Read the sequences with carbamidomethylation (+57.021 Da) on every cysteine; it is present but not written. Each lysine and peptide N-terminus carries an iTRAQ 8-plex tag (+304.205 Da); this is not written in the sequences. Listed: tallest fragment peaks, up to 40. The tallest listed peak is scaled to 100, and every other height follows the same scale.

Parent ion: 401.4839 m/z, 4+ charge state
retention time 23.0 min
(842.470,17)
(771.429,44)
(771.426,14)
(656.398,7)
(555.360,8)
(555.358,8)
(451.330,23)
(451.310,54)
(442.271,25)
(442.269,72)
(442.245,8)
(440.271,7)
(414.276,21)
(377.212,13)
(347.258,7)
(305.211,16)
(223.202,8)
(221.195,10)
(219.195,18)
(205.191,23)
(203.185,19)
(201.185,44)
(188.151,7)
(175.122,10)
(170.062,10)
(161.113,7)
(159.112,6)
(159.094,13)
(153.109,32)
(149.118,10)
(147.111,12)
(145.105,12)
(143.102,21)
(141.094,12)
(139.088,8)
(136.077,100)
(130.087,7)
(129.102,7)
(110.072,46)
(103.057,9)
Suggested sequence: HLTDAYFK - 0.99
Mods: only the fixed ones; Calculated mass: 1601.9027 Da; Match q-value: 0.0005; Species: Felis catus; Precursor neutral mass: 1601.906 Da
Ions assigned:
(842.470,17) "b5"
(771.429,44) "b4"
(771.426,14) "?"
(656.398,7) "b3"
(555.360,8) "?"
(555.358,8) "b2"
(451.330,23) "?"
(451.310,54) "y1"
(442.271,25) "b1"
(442.269,72) "?"
(442.245,8) "?"
(440.271,7) "?"
(414.276,21) "a1"
(377.212,13) "b4-18^2"
(347.258,7) "?"
(305.211,16) "whole tag"
(223.202,8) "?"
(221.195,10) "?"
(219.195,18) "?"
(205.191,23) "?"
(203.185,19) "?"
(201.185,44) "?"
(188.151,7) "?"
(175.122,10) "?"
(170.062,10) "?"
(161.113,7) "?"
(159.112,6) "?"
(159.094,13) "?"
(153.109,32) "?"
(149.118,10) "?"
(147.111,12) "?"
(145.105,12) "?"
(143.102,21) "?"
(141.094,12) "?"
(139.088,8) "?"
(136.077,100) "imm. Y"
(130.087,7) "?"
(129.102,7) "?"
(110.072,46) "imm. H"
(103.057,9) "?"

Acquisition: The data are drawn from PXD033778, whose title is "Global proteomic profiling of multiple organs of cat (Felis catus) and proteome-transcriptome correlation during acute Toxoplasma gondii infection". This sample is of Felis catus origin. The sample: time: 7 days post-infection. Digestion protease: trypsin. The peptides were measured on TripleTOF 5600.